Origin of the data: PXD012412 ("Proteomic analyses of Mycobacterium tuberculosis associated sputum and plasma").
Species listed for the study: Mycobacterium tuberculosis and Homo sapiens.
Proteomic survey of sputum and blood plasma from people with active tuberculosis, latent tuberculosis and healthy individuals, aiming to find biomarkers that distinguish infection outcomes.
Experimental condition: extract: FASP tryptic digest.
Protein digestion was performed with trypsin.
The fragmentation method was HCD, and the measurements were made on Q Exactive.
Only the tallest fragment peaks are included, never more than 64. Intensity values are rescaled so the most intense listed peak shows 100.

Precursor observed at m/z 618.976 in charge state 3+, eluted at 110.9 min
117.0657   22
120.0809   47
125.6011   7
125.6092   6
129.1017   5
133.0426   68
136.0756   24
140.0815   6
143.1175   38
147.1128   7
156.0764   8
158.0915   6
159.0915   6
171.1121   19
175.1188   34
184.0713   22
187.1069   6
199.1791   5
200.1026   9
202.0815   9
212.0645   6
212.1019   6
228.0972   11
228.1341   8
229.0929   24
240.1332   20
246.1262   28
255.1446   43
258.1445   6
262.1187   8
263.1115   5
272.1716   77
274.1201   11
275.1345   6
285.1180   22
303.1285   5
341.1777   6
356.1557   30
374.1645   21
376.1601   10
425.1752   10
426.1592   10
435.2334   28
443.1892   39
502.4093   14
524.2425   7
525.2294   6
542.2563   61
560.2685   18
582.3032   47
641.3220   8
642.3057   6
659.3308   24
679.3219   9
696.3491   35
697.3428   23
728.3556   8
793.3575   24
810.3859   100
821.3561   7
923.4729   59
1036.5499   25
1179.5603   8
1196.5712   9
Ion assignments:
m/z 175.1188: y1
m/z 272.1716: y2
m/z 435.2334: y3
m/z 582.3032: y4
m/z 696.3491: y5
m/z 810.3859: y6
m/z 923.4729: y7
m/z 1036.5499: y8
m/z 1196.5712: y9
m/z 202.0815: b2
m/z 303.1285: b3
m/z 374.1645: b4
m/z 560.2685: b6
m/z 659.3308: b7
m/z 158.0915: y1-NH3
m/z 255.1446: y2-NH3
m/z 679.3219: y5-NH3
m/z 793.3575: y6-NH3
m/z 1179.5603: y9-NH3
m/z 184.0713: b2-H2O
m/z 285.1180: b3-H2O
m/z 356.1557: b4-H2O
m/z 443.1892: b5-H2O
m/z 542.2563: b6-H2O
m/z 641.3220: b7-H2O
m/z 117.0657: a1
m/z 275.1345: a3
m/z 187.1069: SV internal
m/z 228.1341: LN internal
m/z 229.0929: NN internal
m/z 240.1332: ASV-H2O internal
m/z 246.1262: C(+57.02)L-CO internal
m/z 258.1445: ASV internal
m/z 262.1187: NF internal
m/z 274.1201: C(+57.02)L internal
m/z 376.1601: NNF internal
m/z 120.0809: Imm-F
m/z 133.0426: Imm-C(cam)
m/z 136.0756: Imm-Y
Sequence: (+57.02)-SGTASVVC(+57.02)LLNNFYPR, fair
Measured neutral mass: 1853.906 Da